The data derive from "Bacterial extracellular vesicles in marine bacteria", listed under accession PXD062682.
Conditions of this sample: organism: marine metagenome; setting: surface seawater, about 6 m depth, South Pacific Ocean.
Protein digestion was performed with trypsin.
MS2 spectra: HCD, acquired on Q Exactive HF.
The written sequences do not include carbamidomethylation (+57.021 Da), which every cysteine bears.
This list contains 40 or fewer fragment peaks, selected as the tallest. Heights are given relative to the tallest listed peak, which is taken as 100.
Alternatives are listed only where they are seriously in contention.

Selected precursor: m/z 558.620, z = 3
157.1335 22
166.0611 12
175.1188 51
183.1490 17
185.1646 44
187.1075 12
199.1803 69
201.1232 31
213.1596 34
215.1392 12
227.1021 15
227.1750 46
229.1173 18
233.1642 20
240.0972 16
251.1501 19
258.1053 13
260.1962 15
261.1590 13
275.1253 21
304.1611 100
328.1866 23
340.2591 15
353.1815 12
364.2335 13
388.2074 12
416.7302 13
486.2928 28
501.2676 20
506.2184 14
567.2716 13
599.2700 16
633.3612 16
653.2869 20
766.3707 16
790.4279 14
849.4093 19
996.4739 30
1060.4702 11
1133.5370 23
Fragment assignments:
175.1188,y1 +R
304.1611,y2 +E
506.2184,y4 +SD
653.2869,y5 +F
766.3707,y6 +L
1060.4702,y8 +FM[+15.9949]
599.2700,y9++ +H
227.1750,b2 +IL
340.2591,b3 +I
849.4093,y7-CH4SO
996.4739,y8-CH4SO
1133.5370,y9-CH4SO
567.2716,y9-CH4SO++
199.1803,a2
364.2335,internal LIH
388.2074,internal IHH
Call: ILIHHFM[+15.9949]LFSDER
Estimated confidence: 99%
Calculated monoisotopic mass: 1672.8395 Da; Bonds covered: 9 of 12; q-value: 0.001; Precursor neutral mass: 1672.838 Da; Stretches of unproven order: F6-M7, S10-D11